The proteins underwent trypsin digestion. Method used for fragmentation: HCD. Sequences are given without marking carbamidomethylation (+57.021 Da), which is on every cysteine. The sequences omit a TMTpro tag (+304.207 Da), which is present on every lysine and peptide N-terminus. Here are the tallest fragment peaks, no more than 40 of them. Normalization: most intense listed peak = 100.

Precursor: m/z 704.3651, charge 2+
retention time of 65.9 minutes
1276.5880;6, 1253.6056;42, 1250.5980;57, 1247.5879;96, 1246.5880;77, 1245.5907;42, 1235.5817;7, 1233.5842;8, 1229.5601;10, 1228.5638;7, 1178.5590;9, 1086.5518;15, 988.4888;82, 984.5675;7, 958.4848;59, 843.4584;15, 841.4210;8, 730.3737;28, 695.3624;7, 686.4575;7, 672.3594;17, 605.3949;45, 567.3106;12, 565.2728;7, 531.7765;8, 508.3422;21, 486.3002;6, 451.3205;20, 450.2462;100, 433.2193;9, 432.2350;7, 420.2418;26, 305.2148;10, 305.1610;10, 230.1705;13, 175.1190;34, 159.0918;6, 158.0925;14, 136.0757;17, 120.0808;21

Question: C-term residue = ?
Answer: R, arginine.

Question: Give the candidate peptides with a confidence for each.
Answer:
1. DFYLDQFR (confidence 0.99)

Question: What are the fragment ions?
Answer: 175.1190 [y_1] | 450.2462 [y_3] | 565.2728 [y_4] | 841.4210 [y_6] | 988.4888 [y_7] | 420.2418 [b_1] | 567.3106 [b_2] | 730.3737 [b_3] | 843.4584 [b_4] | 958.4848 [b_5] | 1086.5518 [b_6] | 158.0925 [y_1-17] | 305.1610 [y_2-17] | 432.2350 [y_3-18] | 433.2193 [y_3-17] | 695.3624 [p-18^2+] | 120.0808 [Imm-F] | 136.0757 [Imm-Y] | 305.2148 [tag ion]

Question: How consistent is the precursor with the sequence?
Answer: The theoretical m/z is 704.3650, which gives an error of +0.1 ppm.